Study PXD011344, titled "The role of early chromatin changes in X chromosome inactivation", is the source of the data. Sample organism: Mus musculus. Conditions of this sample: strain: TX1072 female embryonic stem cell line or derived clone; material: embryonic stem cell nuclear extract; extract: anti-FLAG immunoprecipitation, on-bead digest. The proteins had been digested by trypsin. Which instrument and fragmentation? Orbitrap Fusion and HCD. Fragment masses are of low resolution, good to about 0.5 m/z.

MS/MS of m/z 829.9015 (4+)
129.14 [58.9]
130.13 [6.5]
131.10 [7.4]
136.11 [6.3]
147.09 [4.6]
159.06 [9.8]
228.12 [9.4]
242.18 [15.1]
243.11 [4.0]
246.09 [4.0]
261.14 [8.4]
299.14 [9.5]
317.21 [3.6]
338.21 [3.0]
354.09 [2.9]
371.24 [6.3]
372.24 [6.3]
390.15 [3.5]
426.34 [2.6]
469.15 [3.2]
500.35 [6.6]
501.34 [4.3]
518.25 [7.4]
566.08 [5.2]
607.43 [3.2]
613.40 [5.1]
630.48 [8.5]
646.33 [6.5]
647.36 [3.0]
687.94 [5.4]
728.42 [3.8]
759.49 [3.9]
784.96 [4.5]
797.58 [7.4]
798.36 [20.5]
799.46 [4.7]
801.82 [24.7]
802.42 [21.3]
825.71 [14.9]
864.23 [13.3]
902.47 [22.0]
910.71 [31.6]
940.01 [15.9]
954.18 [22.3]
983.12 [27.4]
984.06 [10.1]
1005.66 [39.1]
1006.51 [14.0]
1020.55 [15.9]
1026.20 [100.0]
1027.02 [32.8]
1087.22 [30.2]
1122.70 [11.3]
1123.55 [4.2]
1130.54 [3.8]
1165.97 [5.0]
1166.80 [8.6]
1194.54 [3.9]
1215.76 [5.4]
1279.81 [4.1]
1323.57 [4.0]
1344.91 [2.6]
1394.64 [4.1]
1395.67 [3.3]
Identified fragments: y1 +K = 147.09, y2 +N = 261.14, y2++ = 131.10, y3 +E = 390.15, y4 +Q = 518.25, y5 +K = 646.33, y6 +L = 759.49, y9 +NEQ = 1130.54, y10++ +E = 630.48, y11++ +D = 687.94, y21+++ = 864.23, y22+++ +D = 902.47, y23+++ +I = 940.01, y24+++ +E = 983.12, y25+++ +E = 1026.20, b2 +LK = 242.18, b3 +E = 371.24, b5 +EI = 613.40, b6 +D = 728.42, b20++ = 1215.76, b21++ +Q = 1279.81, y1-H2O = 129.14, y3-H2O = 372.24, b17-H2O++ = 1020.55, precursor-H2O++++ = 825.71, y5 13C = 647.36
Best candidate: LKEEIDLLNRDLDDMEDENEQLKQENK (99%)
Modifications: none
Molecular formula: C137H226N38O55S
Precursor mass error: -0.2 ppm
Intensity explained: 49%
Cleavages seen: 15 of 26
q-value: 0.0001
Source protein: PRKC apoptosis WT1 regulator protein (Pawr, Q925B0)
Precursor neutral mass: 3315.577 Da